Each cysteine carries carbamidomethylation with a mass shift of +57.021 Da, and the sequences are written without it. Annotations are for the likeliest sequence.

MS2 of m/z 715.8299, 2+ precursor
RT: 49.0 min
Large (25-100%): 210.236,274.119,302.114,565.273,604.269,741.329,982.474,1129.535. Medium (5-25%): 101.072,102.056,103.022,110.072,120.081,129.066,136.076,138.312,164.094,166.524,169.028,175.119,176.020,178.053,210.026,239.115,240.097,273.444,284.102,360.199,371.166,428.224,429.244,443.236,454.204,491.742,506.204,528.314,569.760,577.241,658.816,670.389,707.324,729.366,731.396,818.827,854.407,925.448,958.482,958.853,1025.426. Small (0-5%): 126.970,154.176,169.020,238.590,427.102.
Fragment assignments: {"175.119": "y1+ +R", "360.199": "y3+ +AN", "604.269": "y5+ +ED", "741.329": "y6+ +H", "371.166": "y6++", "854.407": "y7+ +L", "925.448": "y8+ +A", "982.474": "y9+ +G", "491.742": "y9++", "1129.535": "y10+ +F", "565.273": "y10++", "302.114": "b2+ +DW", "506.204": "b4+ +FG", "577.241": "b5+ +A", "284.102": "b2-H2O+", "274.119": "a2+", "101.072": "int GA-CO", "129.066": "int GA", "102.056": "E immonium", "110.072": "H immonium", "120.081": "F immonium"}
Possible identities: {"DWFGALHEDANR": 0.99}
PTMs: none
Chemical formula: C63H87N19O20
Calculated mass: 1429.6375 Da
Precursor mass error: +5.4 ppm
Share of listed intensity explained: 55%
Cleavages seen: 8 of 11
Taxon: Homo sapiens
Neutral mass: 1429.645 Da

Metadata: Sampled organism(s): Homo sapiens. Recorded for this sample: strain: U2OS; material: cells; method: Q Exactive HF; fraction: F2. The digest was prepared with trypsin. Frag. method: HCD.